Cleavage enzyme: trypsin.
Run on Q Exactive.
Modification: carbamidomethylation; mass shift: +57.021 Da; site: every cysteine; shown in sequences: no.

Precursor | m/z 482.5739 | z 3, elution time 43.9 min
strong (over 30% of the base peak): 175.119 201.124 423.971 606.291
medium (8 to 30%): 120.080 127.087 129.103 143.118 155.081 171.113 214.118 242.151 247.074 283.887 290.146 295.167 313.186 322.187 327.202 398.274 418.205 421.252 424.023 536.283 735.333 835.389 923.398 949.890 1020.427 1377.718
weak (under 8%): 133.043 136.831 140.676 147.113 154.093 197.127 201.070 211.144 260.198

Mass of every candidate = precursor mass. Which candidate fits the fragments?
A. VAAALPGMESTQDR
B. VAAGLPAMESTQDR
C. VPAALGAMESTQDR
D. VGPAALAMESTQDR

The peptide is VAAALPGMESTQDR (A). Matched b and y ions stand at 10 for A, 7 for B, 6 for C and 5 for D.

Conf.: very strong
Fragment ions:
127.087	internal PG-CO
143.118	a2
155.081	internal PG
171.113	b2
175.119	y1
211.144	internal LP
214.118	internal AAA
242.151	b3
290.146	y2
313.186	b4
327.202	internal AAAL
418.205	y3
606.291	y5
735.333	y6
923.398	y8
1020.427	y9